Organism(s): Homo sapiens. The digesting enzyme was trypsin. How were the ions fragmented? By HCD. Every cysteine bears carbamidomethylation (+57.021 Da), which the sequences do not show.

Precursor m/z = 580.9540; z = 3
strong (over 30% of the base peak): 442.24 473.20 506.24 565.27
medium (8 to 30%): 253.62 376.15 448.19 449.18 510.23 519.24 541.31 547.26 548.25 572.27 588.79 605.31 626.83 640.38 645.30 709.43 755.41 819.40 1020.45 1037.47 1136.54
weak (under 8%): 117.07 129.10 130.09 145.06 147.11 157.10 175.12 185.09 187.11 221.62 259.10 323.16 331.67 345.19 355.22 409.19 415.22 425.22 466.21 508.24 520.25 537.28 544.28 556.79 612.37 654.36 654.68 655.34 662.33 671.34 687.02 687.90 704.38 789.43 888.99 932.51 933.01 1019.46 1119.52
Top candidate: QAEHVPPYDVVPSM(ox)R (99%)
Chemical formula: C76H117N21O24S | Calculated monoisotopic mass: 1739.8301 Da | Cleavages seen: 9 of 14 | From protein: Voltage-dependent L-type calcium channel subunit beta-3 (CACNB3, P54284) | Precursor neutral mass: 1739.840 Da | Order taken from the database: Q1-H4, P7-Y8, S13-M14
Fragment annotation:
| m/z | ion |
|---|---|
| 157.10 | int(PS-CO) |
| 175.12 | y1 |
| 185.09 | int(PS) |
| 221.62 | y4-CH4SO++ |
| 253.62 | y4++ |
| 323.16 | b6-NH3++ |
| 331.67 | b6++ |
| 345.19 | y3-CH4SO |
| 376.15 | int(PYD) |
| 409.19 | y3 |
| 442.24 | y4-CH4SO |
| 448.19 | b4-H2O |
| 449.18 | b4-NH3 |
| 466.21 | b4 |
| 473.20 | int(PPYD) |
| 506.24 | y4 |
| 510.23 | b9-H2O++ |
| 519.24 | b9++ |
| 537.28 | a5 |
| 541.31 | y5-CH4SO |
| 547.26 | b5-H2O |
| 548.25 | b5-NH3 |
| 556.79 | y10-CH4SO++ |
| 565.27 | b5 |
| 572.27 | int(PPYDV) |
| 588.79 | y10++ |
| 605.31 | y5 |
| 640.38 | y6-CH4SO |
| 645.30 | b6-NH3 |
| 662.33 | b6 |
| 671.34 | int(PPYDVV) |
| 704.38 | y6 |
| 755.41 | y7-CH4SO |
| 819.40 | y7 |
| 1019.46 | b9-H2O |
| 1020.45 | b9-NH3 |
| 1037.47 | b9 |
| 1119.52 | b10-NH3 |
| 1136.54 | b10 |